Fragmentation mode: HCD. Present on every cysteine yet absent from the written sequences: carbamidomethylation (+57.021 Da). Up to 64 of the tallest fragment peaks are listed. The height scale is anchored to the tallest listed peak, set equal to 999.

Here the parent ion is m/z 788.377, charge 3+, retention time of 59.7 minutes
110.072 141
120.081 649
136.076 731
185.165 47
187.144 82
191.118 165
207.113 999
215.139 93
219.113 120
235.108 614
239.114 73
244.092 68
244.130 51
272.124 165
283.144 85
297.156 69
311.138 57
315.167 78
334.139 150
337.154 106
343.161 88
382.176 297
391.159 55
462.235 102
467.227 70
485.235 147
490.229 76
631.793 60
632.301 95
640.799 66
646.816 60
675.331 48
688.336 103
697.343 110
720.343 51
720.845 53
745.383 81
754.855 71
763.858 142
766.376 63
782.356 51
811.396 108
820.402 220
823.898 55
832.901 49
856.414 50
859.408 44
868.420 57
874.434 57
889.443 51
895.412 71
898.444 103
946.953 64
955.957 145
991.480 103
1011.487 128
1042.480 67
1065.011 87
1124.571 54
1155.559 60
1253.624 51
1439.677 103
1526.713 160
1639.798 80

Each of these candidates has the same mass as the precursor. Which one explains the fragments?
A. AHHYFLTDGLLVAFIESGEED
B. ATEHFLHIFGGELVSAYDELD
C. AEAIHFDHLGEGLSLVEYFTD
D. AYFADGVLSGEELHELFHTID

Candidate D. Tally of matched b and y ions: 2 for A, 2 for B, 3 for C and 19 for D.

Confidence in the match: 0.99
Fragment annotation: {"110.07": "imm H", "120.08": "imm F", "136.08": "imm Y", "187.14": "internal-TI-CO", "191.12": "internal-FA-CO", "207.11": "a2+", "215.14": "internal-TI", "219.11": "internal-FA", "235.11": "b2+", "239.11": "internal-HT", "244.09": "internal-ADG", "272.12": "internal-DGV", "283.14": "internal-YF-CO", "311.14": "internal-YF", "334.14": "internal-FAD", "343.16": "internal-ADGV", "382.18": "b3+", "391.16": "internal-FADG", "467.23": "y4-H2O+", "485.24": "y4+", "632.30": "y5+", "720.34": "y12++", "720.85": "y12++ 13C", "745.38": "y6+", "754.86": "y13-H2O++", "763.86": "y13++", "811.40": "y14-H2O++", "820.40": "y14++", "856.41": "y7-H2O+", "874.43": "y7+", "889.44": "y16-H2O++", "898.44": "y16++", "946.95": "y17-H2O++", "955.96": "y17++", "991.48": "y18++", "1011.49": "y8+", "1065.01": "y19++", "1124.57": "y9+", "1253.62": "y10+", "1439.68": "y12+", "1526.71": "y13+", "1639.80": "y14+"}